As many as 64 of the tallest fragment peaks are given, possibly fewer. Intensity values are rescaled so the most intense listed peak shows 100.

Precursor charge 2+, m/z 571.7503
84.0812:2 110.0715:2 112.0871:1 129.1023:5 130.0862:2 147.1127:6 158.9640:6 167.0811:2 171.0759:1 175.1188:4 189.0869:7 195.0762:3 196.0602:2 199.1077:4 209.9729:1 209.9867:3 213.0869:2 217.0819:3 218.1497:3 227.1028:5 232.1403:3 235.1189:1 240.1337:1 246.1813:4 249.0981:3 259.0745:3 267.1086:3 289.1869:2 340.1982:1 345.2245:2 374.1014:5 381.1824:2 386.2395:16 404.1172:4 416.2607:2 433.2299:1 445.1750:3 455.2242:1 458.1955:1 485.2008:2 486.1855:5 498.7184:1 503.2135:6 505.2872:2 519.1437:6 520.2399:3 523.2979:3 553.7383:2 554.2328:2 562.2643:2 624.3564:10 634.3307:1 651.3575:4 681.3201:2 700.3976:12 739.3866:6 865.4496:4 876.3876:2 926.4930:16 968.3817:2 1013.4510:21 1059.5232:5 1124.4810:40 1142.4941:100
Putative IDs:
  EHDDAHAIGR plus a sodium ion in place of a proton (+21.982 Da), site not determined (highly likely)
Protein: DUF2070 domain-containing protein (NCAV_0774, A0A2K5AQQ2); Species: Candidatus Nitrosocaldus
Annotation: 110.07 -> immonium H; 112.09 -> immonium R-NH3; 175.12 -> y1; 232.14 -> y2; 249.10 -> b2-H2O; 267.11 -> b2; 345.22 -> y3; 404.12 -> b3; 416.26 -> y4; 498.72 -> y9-NH3^2+; 519.14 -> b4; 624.36 -> y6; 739.39 -> y7; 876.39 -> y8; 968.38 -> b9; 1013.45 -> y9; 1142.49 -> precursor

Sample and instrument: This sample is of Candidatus Nitrosocaldus cavascurensis origin. Sample conditions: material: cell membrane fraction; medium: freshwater medium with 1 mM ammonium chloride and 1 mM pyruvate; setting: bioreactor batch culture at 68 °C, pH 7.0; extract: n-dodecyl-beta-D-maltoside solubilized membrane proteins, blue-native PAGE gel bands. Enzyme: trypsin. MS/MS acquired on Q Exactive HF. Peaks come from MaxQuant's processed lists, in which most multiply charged fragments are given as 1+.